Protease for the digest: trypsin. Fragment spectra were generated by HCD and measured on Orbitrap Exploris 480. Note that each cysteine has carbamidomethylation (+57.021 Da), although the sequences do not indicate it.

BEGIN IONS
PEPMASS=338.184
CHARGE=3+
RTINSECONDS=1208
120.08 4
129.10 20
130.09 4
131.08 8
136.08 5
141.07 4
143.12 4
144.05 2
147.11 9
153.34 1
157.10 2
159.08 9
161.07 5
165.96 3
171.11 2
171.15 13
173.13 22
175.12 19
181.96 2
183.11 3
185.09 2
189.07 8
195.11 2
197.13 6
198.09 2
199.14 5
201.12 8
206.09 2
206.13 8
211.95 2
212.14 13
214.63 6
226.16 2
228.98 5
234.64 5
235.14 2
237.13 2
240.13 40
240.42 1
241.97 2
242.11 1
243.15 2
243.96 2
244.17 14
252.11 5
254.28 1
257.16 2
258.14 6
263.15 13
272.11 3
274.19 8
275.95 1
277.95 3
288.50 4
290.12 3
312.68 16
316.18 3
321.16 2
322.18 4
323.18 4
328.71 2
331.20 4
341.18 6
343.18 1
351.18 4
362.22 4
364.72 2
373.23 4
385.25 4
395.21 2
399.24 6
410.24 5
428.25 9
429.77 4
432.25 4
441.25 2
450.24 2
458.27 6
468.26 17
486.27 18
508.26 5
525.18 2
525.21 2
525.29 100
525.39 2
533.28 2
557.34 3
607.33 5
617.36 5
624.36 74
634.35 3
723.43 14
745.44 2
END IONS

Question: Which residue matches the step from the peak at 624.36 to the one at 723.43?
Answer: Gap: 99.07 | Match: valine (V) | Residue mass: 99.07

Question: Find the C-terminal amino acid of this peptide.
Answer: It is arginine (R).

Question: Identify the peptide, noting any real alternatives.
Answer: MGTVVGGHVR, very strong, 99%

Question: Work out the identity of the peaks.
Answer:
525.29 y5+
624.36 y6+
240.13 int(GTV-H2O)
173.13 int(TV-CO)
129.10 int(VG-CO)
175.12 y1+
468.26 y4+
312.68 y6++
723.43 y7+
171.15 int(VV-CO)
263.15 y5++
159.08 int(GT)
131.08 int(GT-CO)
189.07 b2+
206.13 y3++
201.12 int(TV)
274.19 y2+
258.14 int(GTV)
508.26 y5-NH3+
161.07 a2+
199.14 int(VV)
234.64 y4++
607.33 y6-NH3+
252.11 int(GGH)
362.22 y7++
141.07 int(GT-H2O)
351.18 int(VGGH)
432.25 y9-H2O++
183.11 int(TV-H2O)
272.11 b3-H2O+
290.12 b3+
157.10 int(VG)
257.16 y2-NH3+